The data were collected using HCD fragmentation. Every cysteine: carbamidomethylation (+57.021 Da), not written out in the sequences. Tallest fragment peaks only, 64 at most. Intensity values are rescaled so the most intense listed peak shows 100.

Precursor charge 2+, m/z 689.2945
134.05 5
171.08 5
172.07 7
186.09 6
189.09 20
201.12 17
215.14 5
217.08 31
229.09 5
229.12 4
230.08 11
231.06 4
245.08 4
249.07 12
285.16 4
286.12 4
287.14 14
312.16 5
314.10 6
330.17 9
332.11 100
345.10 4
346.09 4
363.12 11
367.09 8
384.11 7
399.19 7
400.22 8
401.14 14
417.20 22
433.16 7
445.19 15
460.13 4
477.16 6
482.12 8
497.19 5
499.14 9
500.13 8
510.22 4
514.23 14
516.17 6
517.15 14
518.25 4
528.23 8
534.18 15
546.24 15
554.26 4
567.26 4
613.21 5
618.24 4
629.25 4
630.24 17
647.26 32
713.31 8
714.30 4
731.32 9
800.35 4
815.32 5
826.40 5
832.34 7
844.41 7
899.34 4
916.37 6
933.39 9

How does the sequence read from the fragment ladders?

The 2+ precursor ion, m/z 689.2945, has neutral mass 1376.574 Da.

y-ion series, C-terminus onward, starting at 19.018 (water plus a proton):
y1 134.05: +115.03 = D
y2 249.07: +115.02 = D
y3 363.12: +114.05 = N
y4 477.16: +114.04 = N
y5 534.18: +57.02 = G
y6 647.26: +113.08 = L/I
y8 832.34: +185.08 = possibly A + N, or G + Q
y9 933.39: +101.05 = T
What is left from the last y ion to MH+: 444.19 = residues left unassigned

b ladder from the N-terminus, baseline proton = 1.007:
b2 217.08: +216.07 = possibly D + T, or E + S
b3 332.11: +115.03 = D
b4 445.19: +113.08 = L/I
b5 546.24: +101.05 = T
b7 731.32: +185.08 = possibly A + N, or G + Q
b8 844.41: +113.09 = L/I

These steps get as far as [gap 216.07]DLT[gap 185.08]LGNNDD, leaving the gaps open. L is written for L/I.

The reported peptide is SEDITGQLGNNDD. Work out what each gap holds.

216.07 Da is SE, whose residues add up to 216.075.
185.08 Da is GQ, whose residues add up to 185.080.
Whole peptide: calculated 1376.569 Da, measured 1376.574.

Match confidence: 0.99
Assigned peaks: y1 at 134.05, y2 at 249.07, y3 at 363.12, y4 at 477.16, y5 at 534.18, y6 at 647.26, y8 at 832.34, y9 at 933.39, b2 at 217.08, b3 at 332.11, b4 at 445.19, b5 at 546.24, b7 at 731.32, b8 at 844.41, y2-H2O at 231.06, y3-H2O at 345.10, y3-NH3 at 346.09, y4-NH3 at 460.13, y5-H2O at 516.17, y5-NH3 at 517.15, y6-H2O at 629.25, y6-NH3 at 630.24, y8-NH3 at 815.32, y9-NH3 at 916.37, b3-H2O at 314.10, b5-H2O at 528.23, b7-H2O at 713.31, b7-NH3 at 714.30, b8-H2O at 826.40, a2 at 189.09, a4 at 417.20, a5 at 518.25, internal-GN at 172.07, internal-GQ at 186.09, internal-DI-CO at 201.12, internal-IT at 215.14, internal-NN at 229.09, internal-DI at 229.12, internal-ND at 230.08, internal-ED at 245.08, internal-LGN at 285.16, internal-GNN at 286.12, internal-TGQ at 287.14, internal-DIT-H2O at 312.16, internal-DIT at 330.17, internal-ITGQ at 400.22, internal-GNND at 401.14